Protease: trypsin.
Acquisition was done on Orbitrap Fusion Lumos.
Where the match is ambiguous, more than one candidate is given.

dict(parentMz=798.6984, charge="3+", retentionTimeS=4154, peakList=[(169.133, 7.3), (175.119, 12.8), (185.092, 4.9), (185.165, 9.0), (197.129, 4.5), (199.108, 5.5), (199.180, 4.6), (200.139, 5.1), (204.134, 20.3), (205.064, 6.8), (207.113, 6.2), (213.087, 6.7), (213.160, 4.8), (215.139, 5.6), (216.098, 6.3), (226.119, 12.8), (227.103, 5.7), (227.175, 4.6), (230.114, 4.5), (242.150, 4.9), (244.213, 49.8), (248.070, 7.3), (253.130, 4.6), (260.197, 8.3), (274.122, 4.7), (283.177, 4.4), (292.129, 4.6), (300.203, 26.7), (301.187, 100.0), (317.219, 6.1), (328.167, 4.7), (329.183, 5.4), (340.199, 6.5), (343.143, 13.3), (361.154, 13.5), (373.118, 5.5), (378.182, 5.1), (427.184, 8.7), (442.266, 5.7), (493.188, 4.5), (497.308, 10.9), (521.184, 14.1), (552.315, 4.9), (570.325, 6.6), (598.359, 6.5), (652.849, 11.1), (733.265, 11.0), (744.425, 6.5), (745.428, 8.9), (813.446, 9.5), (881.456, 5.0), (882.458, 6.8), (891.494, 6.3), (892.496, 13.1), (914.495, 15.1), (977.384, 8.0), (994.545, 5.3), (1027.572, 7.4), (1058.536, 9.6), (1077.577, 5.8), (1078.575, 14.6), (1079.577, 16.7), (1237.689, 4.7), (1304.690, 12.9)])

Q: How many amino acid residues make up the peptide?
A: Its length is 21 residues.

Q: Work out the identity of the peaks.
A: {"204.134": "y2 +GK", "301.187": "y3 +P", "497.308": "y5 +PV", "598.359": "y6 +T", "813.446": "y8 +SQ", "914.495": "y9 +T", "1027.572": "y10 +L", "248.070": "b2 +C[Carbamidomethyl]S", "361.154": "b3 +L", "521.184": "b4 +C[Carbamidomethyl]", "733.265": "b6 +PD", "977.384": "b8 +PF", "283.177": "y3-H2O", "343.143": "b3-H2O", "493.188": "a4", "373.118": "C[Carbamidomethyl]PD internal"}

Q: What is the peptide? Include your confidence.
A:
1. C[Carbamidomethyl]SLC[Carbamidomethyl]PDPFTEC[Carbamidomethyl]LTSQTPVPGK	confident, 99%

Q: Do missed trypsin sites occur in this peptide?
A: No missed sites.

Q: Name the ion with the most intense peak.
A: m/z 301.187: y3, the last 3 residues (PGK), charge 1+.

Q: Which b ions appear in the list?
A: b2, b3, b4, b6 and b8.

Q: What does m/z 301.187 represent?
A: Peak m/z 301.187 -> y3: the last 3 residues (PGK), charge 1+.